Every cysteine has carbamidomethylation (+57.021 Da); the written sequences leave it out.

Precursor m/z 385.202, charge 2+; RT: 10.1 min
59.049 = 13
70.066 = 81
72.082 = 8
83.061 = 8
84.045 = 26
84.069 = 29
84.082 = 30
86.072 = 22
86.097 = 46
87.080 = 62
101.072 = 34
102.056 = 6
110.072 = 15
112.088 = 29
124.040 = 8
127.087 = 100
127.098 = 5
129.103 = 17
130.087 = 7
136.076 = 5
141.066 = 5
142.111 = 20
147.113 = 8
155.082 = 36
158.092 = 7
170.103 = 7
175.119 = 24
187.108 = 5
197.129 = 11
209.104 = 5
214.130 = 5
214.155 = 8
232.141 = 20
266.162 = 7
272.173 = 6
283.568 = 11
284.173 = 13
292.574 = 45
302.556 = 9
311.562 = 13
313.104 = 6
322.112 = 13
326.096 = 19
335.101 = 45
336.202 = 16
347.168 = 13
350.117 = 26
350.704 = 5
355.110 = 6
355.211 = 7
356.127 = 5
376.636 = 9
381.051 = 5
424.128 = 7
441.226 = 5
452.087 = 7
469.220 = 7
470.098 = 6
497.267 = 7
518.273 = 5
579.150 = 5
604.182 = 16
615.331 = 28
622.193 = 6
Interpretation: GPPYAHK
Match confidence: very high
Other possibilities: none in contention
Mods: none; Monoisotopic mass: 768.3919 Da; Cleavages seen: 5 of 6; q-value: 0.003; Precursor neutral mass: 768.389 Da; Order not shown by the fragments: G1-P2
Identified fragments: y1 147.113, y2 284.173, y3 355.211, y4 518.273, y5 615.331, b2 155.082, y1-H2O 129.103, y1-NH3 130.087, y2-H2O 266.162, a2 127.087, internal PYAH 469.220, immonium P 70.066, immonium K-NH3 84.082, immonium H 110.072, immonium Y 136.076

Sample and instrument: Organism of origin: Homo sapiens. Sample details: time: 3 h; method: label-free. Proteins were proteolysed with trypsin. Acquired with HCD fragmentation.